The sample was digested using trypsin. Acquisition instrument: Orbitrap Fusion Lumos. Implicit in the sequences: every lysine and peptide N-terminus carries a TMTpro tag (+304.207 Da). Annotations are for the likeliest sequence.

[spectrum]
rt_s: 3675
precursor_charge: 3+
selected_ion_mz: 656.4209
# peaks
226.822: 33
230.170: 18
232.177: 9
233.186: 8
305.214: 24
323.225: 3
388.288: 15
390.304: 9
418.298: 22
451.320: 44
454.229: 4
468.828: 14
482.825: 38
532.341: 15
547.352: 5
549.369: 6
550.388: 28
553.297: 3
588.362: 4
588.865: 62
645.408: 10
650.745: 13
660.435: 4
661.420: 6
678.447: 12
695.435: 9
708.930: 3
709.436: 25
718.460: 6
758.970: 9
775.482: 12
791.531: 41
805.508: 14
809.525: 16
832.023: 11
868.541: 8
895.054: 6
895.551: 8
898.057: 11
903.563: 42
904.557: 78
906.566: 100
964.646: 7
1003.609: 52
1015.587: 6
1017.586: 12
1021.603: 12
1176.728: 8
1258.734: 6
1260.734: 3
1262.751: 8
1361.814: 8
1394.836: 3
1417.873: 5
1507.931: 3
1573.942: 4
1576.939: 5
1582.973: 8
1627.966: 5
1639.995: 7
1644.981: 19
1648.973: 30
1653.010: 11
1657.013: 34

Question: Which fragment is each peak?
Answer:
m/z 906.566: y5
m/z 588.865: b5^2
m/z 1003.609: y6
m/z 451.320: y1
m/z 791.531: y4
m/z 482.825: b3^2
m/z 550.388: y2
m/z 709.436: b7^2
m/z 305.214: cleaved tag
m/z 418.298: b1
m/z 532.341: b2
m/z 650.745: precursor-NH3^3
m/z 678.447: y3
m/z 775.482: y8^2
m/z 645.408: b6^2
m/z 390.304: a1
m/z 758.970: b8^2
m/z 1176.728: b5
m/z 964.646: b3
m/z 718.460: y7^2
m/z 661.420: y3-NH3
m/z 1417.873: b7
m/z 547.352: internal NK
m/z 454.229: internal PDLQ
m/z 660.435: y3-H2O
m/z 553.297: internal PDLQV

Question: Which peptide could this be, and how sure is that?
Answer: {"LNKPDLQVK": "99%"}

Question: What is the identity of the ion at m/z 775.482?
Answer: m/z 775.482 represents y8^2, namely the last 8 residues (NKPDLQVK), charge 2+.

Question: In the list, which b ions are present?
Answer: b1, b2, b3, b5, b6, b7 and b8.